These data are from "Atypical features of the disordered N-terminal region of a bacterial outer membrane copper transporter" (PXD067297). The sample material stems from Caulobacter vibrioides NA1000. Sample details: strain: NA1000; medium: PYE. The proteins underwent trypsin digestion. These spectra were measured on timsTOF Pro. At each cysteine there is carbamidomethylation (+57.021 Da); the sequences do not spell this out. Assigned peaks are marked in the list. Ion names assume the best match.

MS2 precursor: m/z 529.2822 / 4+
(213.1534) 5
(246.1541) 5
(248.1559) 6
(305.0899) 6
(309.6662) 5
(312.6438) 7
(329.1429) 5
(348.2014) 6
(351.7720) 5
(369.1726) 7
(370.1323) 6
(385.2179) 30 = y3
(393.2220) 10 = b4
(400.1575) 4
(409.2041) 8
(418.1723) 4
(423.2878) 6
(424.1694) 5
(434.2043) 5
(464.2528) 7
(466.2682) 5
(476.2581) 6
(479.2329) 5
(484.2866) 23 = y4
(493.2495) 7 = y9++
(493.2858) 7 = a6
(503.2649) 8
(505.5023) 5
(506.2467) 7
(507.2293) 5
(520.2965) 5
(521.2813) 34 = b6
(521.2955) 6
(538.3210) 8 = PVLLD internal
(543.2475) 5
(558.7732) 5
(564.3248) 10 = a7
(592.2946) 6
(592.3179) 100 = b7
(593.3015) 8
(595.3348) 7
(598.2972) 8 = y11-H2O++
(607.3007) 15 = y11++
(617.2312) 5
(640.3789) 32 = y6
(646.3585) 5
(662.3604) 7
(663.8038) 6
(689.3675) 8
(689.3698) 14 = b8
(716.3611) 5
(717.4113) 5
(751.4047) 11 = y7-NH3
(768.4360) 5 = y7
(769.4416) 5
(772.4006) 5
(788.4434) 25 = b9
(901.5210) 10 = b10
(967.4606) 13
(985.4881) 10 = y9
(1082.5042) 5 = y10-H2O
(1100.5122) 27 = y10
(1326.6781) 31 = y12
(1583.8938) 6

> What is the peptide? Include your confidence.
LAHAAGAPVLLDGCQGVVHTK [99%]

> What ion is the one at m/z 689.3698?
Assignment for m/z 689.3698: b8, i.e. the first 8 residues (LAHAAGAP), charge 1+.

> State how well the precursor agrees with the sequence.
Calculation gives m/z 529.2848, hence an error of -5.0 ppm.

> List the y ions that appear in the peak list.
y3, y4, y6, y7, y9, y10, y11 and y12.